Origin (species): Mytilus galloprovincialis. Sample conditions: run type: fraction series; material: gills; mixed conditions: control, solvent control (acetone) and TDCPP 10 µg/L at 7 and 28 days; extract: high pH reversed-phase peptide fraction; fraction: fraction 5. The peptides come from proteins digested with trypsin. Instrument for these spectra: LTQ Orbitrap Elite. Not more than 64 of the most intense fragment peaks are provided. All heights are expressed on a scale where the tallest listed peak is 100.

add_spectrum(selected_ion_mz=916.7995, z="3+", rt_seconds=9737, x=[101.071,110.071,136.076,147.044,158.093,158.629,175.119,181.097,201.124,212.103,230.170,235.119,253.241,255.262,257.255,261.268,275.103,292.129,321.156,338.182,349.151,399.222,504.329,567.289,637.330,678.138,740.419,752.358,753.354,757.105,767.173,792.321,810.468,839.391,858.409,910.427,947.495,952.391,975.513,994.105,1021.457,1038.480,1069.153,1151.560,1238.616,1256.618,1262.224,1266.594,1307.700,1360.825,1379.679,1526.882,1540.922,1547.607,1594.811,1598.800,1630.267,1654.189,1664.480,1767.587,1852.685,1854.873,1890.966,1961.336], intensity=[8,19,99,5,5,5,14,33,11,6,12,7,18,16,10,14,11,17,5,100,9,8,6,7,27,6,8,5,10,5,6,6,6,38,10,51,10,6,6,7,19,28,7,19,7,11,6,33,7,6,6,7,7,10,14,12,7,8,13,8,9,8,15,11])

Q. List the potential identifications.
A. YQGATVTHPSLTILDLQASDIADYR
Posterior probability: 99%

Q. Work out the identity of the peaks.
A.
immonium Q: 101.071
immonium H: 110.071
immonium Y: 136.076
y1-NH3: 158.093
y1: 175.119
int. TV: 201.124
int. HP: 235.119
b2-NH3: 275.103
b2: 292.129
a3: 321.156
y2: 338.182
b3: 349.151
int. PSLT: 399.222
y5: 637.330
y6: 752.358
y7: 839.391
b8: 858.409
y8: 910.427
y9-NH3: 1021.457
y9: 1038.480
y10: 1151.560
b12-H2O: 1238.616
b12: 1256.618
y11: 1266.594
y12: 1379.679
y17: 1890.966

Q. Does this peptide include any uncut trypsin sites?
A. Missed cleavages: none.

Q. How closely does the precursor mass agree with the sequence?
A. Computed m/z 916.7995, giving 0.0 ppm error.

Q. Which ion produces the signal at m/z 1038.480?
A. The peak at m/z 1038.480 comes from y9, that is, the last 9 residues (QASDIADYR), charge 1+.